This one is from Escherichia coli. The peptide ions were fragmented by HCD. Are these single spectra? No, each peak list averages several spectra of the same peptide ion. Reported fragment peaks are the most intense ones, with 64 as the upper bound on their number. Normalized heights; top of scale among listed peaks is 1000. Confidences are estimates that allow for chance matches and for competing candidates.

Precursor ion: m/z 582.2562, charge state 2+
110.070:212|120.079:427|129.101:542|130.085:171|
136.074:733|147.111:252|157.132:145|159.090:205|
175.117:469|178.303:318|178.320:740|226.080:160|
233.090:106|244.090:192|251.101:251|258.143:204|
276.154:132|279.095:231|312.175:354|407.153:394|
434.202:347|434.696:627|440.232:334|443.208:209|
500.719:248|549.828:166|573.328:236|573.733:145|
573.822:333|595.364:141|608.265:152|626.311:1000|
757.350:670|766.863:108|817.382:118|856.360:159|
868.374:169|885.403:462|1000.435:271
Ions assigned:
  175.12 y1
  312.18 y2
  440.23 y3
  626.31 y4
  757.35 y5
  885.40 y6
  443.21 y6++
  1000.44 y7
  500.72 y7++
  279.10 b2
  407.15 b3
  868.37 y6-NH3
  434.70 y6-NH3++
  251.10 a2
  573.73 prec-NH3++
  244.09 internal-DQ
  110.07 Imm-H
  136.07 Imm-Y
  159.09 Imm-W
Interpretation: YDQMWQHR
Match confidence: 0.99
Elemental formula: C51H70N16O14S; Calculated mass: 1162.4978 Da; Share of listed intensity explained: 59%; Bond coverage: 7 of 7; From protein: Curved DNA-binding protein (cbpA, P36659); Position in protein: 65-72; Species: Escherichia coli